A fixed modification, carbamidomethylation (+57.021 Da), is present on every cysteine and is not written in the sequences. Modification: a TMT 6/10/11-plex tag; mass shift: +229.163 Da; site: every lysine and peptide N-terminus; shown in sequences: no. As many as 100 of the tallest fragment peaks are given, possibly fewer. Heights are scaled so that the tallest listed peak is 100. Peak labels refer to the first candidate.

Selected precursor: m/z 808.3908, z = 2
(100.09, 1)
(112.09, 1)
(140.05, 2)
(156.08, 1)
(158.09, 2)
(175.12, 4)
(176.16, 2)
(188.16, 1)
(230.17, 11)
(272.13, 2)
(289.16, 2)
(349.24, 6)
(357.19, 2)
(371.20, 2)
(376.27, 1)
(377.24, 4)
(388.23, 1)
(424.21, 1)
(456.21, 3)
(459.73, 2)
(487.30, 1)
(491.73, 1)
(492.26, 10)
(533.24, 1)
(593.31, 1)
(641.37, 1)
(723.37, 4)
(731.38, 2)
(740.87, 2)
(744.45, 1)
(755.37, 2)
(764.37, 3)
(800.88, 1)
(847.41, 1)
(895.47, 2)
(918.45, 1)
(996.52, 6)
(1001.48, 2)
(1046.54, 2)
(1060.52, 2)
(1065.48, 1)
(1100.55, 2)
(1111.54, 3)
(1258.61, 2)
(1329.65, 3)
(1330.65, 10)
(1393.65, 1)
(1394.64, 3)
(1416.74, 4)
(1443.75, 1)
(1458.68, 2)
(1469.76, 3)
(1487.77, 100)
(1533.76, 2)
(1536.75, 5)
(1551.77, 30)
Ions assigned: 112.09 -> imm(R-NH3), 158.09 -> y1-NH3, 175.12 -> y1, 230.17 -> tag ion, 272.13 -> y3-NH3, 289.16 -> y3, 349.24 -> a1, 371.20 -> y4-NH3, 377.24 -> b1, 388.23 -> y4, 487.30 -> y5, 492.26 -> b2, 593.31 -> b3, 641.37 -> y7-CH4SO, 764.37 -> b5, 847.41 -> b6-CH4SO, 918.45 -> b7-CH4SO, 1060.52 -> y11-CH4SO, 1065.48 -> b8-CH4SO
Proposed peptide: FDTGNM(ox)AM(ox)VVGGR (0.90)
Share of listed intensity explained: 21%; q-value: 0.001

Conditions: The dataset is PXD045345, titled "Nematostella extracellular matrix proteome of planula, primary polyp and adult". Biological source: Nematostella vectensis. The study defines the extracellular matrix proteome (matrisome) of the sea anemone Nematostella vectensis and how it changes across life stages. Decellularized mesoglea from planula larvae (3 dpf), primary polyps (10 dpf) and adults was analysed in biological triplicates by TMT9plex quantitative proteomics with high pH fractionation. Conditions of this sample: material: decellularized mesoglea (extracellular matrix). Protease used: trypsin. Spectra from Q Exactive.